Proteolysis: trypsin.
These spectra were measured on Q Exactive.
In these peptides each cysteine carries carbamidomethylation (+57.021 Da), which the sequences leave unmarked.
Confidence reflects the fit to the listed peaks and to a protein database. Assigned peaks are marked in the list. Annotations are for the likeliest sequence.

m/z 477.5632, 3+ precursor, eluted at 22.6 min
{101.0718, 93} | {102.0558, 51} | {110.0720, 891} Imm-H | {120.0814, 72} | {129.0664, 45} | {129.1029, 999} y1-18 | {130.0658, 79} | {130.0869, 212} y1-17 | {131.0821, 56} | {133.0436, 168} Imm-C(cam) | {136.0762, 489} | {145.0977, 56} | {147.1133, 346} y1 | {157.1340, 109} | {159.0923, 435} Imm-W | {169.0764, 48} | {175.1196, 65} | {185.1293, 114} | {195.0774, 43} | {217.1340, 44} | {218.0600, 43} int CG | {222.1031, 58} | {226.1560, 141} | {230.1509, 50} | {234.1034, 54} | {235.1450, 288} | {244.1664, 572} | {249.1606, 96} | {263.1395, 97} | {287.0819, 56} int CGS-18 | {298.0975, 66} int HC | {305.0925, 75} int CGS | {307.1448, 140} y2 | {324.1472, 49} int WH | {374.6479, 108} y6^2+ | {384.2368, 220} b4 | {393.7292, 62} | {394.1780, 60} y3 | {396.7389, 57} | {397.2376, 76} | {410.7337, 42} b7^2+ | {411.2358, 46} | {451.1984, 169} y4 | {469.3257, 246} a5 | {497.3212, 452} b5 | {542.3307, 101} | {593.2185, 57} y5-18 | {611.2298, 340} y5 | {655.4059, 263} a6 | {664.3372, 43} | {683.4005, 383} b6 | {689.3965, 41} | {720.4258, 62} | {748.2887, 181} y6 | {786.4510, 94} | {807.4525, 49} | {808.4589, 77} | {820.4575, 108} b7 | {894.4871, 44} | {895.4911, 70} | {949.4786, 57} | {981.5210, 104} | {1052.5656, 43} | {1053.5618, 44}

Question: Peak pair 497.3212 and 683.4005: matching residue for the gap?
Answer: The gap amounts to 186.0793; the matching residue is tryptophan (W) at residue mass 186.0793.

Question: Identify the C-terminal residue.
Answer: Lysine, symbol K.

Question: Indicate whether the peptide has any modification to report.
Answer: No modification to report.

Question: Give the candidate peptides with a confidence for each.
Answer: RAVGIWHCGSCK, probability 99%

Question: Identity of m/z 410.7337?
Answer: m/z 410.7337 represents b7^2+, namely the first 7 residues (RAVGIWH), charge 2+.